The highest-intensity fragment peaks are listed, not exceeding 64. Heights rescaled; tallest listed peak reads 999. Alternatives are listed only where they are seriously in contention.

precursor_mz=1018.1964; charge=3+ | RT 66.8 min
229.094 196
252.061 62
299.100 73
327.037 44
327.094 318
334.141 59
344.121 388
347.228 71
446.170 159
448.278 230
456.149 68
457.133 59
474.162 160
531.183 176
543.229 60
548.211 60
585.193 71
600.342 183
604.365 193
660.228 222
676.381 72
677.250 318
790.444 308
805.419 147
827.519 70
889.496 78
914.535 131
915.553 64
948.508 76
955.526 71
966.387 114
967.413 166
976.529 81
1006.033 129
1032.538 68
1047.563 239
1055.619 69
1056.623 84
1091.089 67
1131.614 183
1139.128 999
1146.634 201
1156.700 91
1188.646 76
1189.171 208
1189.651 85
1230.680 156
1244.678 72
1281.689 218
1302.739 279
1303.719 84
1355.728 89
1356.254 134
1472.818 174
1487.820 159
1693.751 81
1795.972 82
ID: (cam)-NGDFGEVPGITLGHEGVGVVTAVGEGVTSLK
Estimated confidence: 30%
Neutral mass: 3051.567 Da
Interpreted peaks: {"b2": 229.094, "b3-NH3": 327.094, "internal FGE": 334.141, "b3": 344.121, "y3": 347.228, "y4": 448.278, "b4-NH3": 474.162, "b5-NH3": 531.183, "b5": 548.211, "y6": 604.365, "b6-NH3": 660.228, "b6": 677.250, "y8": 790.444, "y9": 889.496, "y24++": 1139.128, "y25++": 1188.646, "y26-NH3++": 1244.678, "y27++": 1281.689, "y16": 1472.818, "y19": 1795.972}

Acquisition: Digestion was done with trypsin. Tandem mass spectra were obtained on Q Exactive HF by means of HCD fragmentation.